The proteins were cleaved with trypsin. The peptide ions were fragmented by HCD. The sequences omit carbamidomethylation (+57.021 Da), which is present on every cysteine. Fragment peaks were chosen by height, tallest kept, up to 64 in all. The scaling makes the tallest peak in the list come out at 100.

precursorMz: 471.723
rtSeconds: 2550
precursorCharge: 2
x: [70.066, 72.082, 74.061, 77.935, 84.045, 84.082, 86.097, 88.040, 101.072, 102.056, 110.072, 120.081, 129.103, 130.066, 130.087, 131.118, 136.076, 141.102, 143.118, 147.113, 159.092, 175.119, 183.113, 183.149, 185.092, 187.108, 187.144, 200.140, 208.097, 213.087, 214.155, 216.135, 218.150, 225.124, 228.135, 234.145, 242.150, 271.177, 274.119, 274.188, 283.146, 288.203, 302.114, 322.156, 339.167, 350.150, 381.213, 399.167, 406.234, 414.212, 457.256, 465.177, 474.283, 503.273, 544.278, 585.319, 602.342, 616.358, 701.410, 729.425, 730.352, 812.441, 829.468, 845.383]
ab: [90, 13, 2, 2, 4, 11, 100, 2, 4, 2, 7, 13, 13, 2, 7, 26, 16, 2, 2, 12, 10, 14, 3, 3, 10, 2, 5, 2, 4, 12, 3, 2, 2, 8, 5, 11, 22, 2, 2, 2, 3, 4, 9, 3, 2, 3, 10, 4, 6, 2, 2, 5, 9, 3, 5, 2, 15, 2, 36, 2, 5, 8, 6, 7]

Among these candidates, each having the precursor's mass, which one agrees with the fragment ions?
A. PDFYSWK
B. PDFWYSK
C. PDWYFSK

The answer is C.

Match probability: 99%
Matched peaks:
Imm-P: 70.066
Imm-Y: 136.076
Imm-F: 120.081
y1-H2O: 129.103
y1: 147.113
b2: 213.087
Imm-K-NH3: 84.082
y2: 234.145
Imm-W: 159.092
y3: 381.213
a2: 185.092
y1-NH3: 130.087
y6: 845.383
internal DWY: 465.177
y4: 544.278
y5: 730.352
b3: 399.167
y2-H2O: 216.135
Imm-D: 88.040